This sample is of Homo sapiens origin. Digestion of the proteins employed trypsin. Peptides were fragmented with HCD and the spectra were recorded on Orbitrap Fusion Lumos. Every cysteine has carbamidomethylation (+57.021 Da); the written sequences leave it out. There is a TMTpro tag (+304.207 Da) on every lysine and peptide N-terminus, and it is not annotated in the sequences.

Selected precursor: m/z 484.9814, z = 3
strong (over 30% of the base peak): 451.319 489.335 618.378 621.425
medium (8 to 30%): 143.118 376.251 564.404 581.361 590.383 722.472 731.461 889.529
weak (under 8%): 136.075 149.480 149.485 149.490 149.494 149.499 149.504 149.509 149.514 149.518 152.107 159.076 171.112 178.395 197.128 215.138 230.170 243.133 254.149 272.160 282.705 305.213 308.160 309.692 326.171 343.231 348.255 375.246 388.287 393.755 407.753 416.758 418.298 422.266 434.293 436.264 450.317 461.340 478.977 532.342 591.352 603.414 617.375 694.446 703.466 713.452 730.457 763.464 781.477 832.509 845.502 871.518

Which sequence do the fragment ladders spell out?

Since the precursor at m/z 484.9814 has charge 3+, its neutral mass is 1451.922 Da.

y ions read from the C-terminal end; the starting point is water plus a proton (19.018):
y1 451.319: +432.301 = K(+304.21)
y2 564.404: +113.085 = L/I
y3 621.425: +57.021 = G
y4 722.472: +101.047 = T
What is left from the last y ion to MH+: 730.46 = a gap, left open

Stepping through the b ions from the N-terminus, beginning from a proton (1.007):
b1 376.251: +375.244 = A with the terminal +304.21
b2 489.335: +113.084 = L/I
b3 618.378: +129.043 = E
b4 731.461: +113.083 = L/I
b5 832.509: +101.048 = T
b6 889.529: +57.020 = G
Last b -> MH+ - H2O (whole peptide): 545.39 = a gap consistent with K(+304.21) + L/I

ALELTGLK, calculated mass 1451.921 Da, is the peptide that was matched. These steps cannot tell L from I.

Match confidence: confident, 99%
Ions assigned:
mz,ion
618.378,b3
451.319,y1
621.425,y3
489.335,b2
731.461,b4
564.404,y2
376.251,b1
722.472,y4
889.529,b6
590.383,a3
143.118,int GL-CO
197.128,int LT-H2O
871.518,b6-H2O
305.213,tag ion
832.509,b5
215.138,int LT
159.076,int TG
703.466,a4
282.705,y2++
461.340,a2
713.452,b4-H2O
434.293,y1-NH3
254.149,int LTG-H2O
348.255,a1
603.414,y3-H2O
478.977,precursor-H2O+++
243.133,int LE
272.160,int LTG
171.112,int GL